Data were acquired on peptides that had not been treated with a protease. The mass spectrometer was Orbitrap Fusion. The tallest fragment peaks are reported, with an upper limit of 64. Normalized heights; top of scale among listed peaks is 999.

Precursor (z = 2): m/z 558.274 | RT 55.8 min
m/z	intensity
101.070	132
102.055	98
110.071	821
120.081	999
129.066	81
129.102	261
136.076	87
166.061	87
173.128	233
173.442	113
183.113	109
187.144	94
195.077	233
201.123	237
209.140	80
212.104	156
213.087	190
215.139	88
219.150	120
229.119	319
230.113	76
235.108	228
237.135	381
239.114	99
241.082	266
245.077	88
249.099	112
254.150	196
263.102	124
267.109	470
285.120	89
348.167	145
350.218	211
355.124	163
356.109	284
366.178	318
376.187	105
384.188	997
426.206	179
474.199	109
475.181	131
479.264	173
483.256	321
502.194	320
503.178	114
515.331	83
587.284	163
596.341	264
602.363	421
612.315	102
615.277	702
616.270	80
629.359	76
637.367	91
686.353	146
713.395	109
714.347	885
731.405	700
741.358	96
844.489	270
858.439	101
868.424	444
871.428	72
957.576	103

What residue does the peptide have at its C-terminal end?
V, that is, valine.

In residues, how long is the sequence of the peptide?
Residues: 9.

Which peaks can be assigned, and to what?
384.19 y3 +HEV; 483.26 y4 +V; 596.34 y5 +L; 858.44 y7 +DF; 229.12 y2-H2O; 366.18 y3-H2O; 241.08 b2-NH3; 355.12 b3-H2O; 356.11 b3-NH3; 502.19 b4-H2O; 503.18 b4-NH3; 615.28 b5-H2O; 616.27 b5-NH3; 714.35 b6-H2O; 426.21 b7-H2O++; 101.07 a1; 230.11 a2; 209.14 int. VH-CO; 235.11 int. DF-CO; 237.14 int. VH; 239.11 int. HE-CO; 245.08 int. ED; 249.10 int. HE-H2O; 263.10 int. DF; 267.11 int. HE; 350.22 int. LVH; 376.19 int. DFL; 479.26 int. LVHE; 102.06 imm E; 110.07 imm H; 120.08 imm F

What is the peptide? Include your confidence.
QEDFLVHEV [99%]

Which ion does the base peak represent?
At m/z 120.081: imm F, corresponding to the immonium ion of phenylalanine.